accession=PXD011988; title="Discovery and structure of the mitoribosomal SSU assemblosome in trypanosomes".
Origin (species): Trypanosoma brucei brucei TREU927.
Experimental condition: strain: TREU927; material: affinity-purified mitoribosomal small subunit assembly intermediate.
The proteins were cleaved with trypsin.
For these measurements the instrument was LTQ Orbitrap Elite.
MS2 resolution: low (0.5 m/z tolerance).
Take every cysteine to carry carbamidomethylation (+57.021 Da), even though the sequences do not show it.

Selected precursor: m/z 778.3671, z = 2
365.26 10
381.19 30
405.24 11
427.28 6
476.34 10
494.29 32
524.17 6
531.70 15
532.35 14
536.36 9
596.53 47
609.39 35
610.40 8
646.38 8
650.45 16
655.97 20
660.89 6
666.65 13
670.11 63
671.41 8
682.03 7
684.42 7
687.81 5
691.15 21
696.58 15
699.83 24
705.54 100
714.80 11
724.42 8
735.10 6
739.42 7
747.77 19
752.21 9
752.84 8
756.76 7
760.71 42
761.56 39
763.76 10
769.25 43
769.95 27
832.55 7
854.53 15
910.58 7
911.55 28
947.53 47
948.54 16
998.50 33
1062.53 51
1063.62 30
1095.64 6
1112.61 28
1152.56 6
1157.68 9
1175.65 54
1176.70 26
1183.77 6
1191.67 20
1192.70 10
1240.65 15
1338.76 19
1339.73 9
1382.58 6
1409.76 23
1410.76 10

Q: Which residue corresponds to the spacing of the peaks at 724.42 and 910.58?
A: gap=186.16; residue=tryptophan (W); residue mass=186.08

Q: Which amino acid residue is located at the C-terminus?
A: That is lysine (K).

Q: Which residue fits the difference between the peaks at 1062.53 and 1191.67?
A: Gap of 129.14 observed, consistent with residue mass 129.04 for glutamate (E).

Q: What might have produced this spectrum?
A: SHRPPAWDDEFAK
Reliability: high

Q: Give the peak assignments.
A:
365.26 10 y3
381.19 30 b3
405.24 11 unknown
427.28 6 unknown
476.34 10 y4-H2O
494.29 32 y4
524.17 6 unknown
531.70 15 unknown
532.35 14 unknown
536.36 9 unknown
596.53 47 b10²⁺
609.39 35 y5
610.40 8 y5 M+1
646.38 8 b6
650.45 16 unknown
655.97 20 unknown
660.89 6 unknown
666.65 13 y11²⁺
670.11 63 b11²⁺
671.41 8 unknown
682.03 7 unknown
684.42 7 unknown
687.81 5 unknown
691.15 21 unknown
696.58 15 unknown
699.83 24 unknown
705.54 100 b12²⁺
714.80 11 unknown
724.42 8 y6
735.10 6 y12²⁺
739.42 7 unknown
747.77 19 unknown
752.21 9 unknown
752.84 8 unknown
756.76 7 unknown
760.71 42 unknown
761.56 39 unknown
763.76 10 unknown
769.25 43 parent-H2O²⁺
769.95 27 unknown
832.55 7 b7
854.53 15 unknown
910.58 7 y7
911.55 28 unknown
947.53 47 b8
948.54 16 b8 M+1
998.50 33 unknown
1062.53 51 b9
1063.62 30 b9 M+1
1095.64 6 unknown
1112.61 28 unknown
1152.56 6 unknown
1157.68 9 y10-H2O
1175.65 54 y10
1176.70 26 y10 M+1
1183.77 6 unknown
1191.67 20 b10
1192.70 10 b10 M+1
1240.65 15 unknown
1338.76 19 b11
1339.73 9 b11 M+1
1382.58 6 unknown
1409.76 23 b12
1410.76 10 b12 M+1

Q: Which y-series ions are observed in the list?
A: y3, y4, y5, y6, y7, y10, y11 and y12.

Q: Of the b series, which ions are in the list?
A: b3, b6, b7, b8, b9, b10, b11 and b12.

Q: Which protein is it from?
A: Uncharacterized protein (Tb11.01.2340, Q383M2), residues 104 to 116.

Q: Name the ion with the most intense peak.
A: mz=705.54; ion=b12²⁺; description=the first 12 residues (SHRPPAWDDEFA), charge 2+